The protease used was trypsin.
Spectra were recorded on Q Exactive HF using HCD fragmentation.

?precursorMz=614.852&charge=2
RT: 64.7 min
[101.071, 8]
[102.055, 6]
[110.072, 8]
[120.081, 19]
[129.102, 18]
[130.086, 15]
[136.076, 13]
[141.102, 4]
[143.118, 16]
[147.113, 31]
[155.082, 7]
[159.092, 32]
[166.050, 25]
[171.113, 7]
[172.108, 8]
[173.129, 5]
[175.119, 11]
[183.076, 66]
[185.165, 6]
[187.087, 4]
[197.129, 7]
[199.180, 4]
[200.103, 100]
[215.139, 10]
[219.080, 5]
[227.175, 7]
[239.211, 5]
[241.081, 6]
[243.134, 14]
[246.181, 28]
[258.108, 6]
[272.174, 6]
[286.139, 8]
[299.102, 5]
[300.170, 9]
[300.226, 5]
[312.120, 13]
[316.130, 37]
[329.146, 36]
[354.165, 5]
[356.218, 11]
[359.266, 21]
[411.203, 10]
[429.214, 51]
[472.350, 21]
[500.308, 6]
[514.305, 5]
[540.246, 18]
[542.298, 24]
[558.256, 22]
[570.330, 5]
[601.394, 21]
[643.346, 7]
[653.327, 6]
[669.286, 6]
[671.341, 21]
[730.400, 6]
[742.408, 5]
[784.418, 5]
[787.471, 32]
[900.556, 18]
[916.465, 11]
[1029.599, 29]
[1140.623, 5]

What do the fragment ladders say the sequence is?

The precursor at m/z 614.852, charge 2+, has a neutral mass of 1227.689 Da.

From the C-terminus, the y series, with water plus one proton (19.018) as its origin:
y1 147.113: +128.095 = K
y2 246.181: +99.068 = V
y3 359.266: +113.085 = L/I
y4 472.350: +113.084 = L/I
y5 601.394: +129.044 = E
y6 787.471: +186.077 = W
y7 900.556: +113.085 = L/I
y8 1029.599: +129.043 = E
Gap between the last y ion and the whole peptide (MH+): 199.10 = perhaps A + Q (order unknown)

b ladder (N-terminus first), start = proton (1.007):
b2 200.103: +199.096 = perhaps A + Q (order unknown)
b3 329.146: +129.043 = E

Reading, N- to C-terminus: {199.096}ELWELLVK (unresolved stretches are given as masses). Each L may be isoleucine.

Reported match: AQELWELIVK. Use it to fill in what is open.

Gap 199.096 -> AQ (199.096)
The peptide's calculated mass is 1227.686 Da.

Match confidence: 99%
Fragment matches:
y1+	147.113
y2+	246.181
y3+	359.266
y4+	472.350
y5+	601.394
y6+	787.471
y7+	900.556
y8+	1029.599
b2+	200.103
b3+	329.146
y1-H2O+	129.102
y1-NH3+	130.086
y9-NH3+	1140.623
y9-H2O++	570.330
b2-NH3+	183.076
b3-NH3+	312.120
a2+	172.108
internal-LI-CO	199.180
internal-EL-CO	215.139
internal-LI	227.175
internal-EL	243.134
internal-QE	258.108
internal-LW-CO	272.174
internal-LW	300.170
internal-WE	316.130
internal-ELI	356.218
internal-ELW-H2O	411.203
internal-ELW	429.214
internal-LWEL	542.298
internal-ELWE	558.256
immonium Q	101.071
immonium E	102.055
immonium W	159.092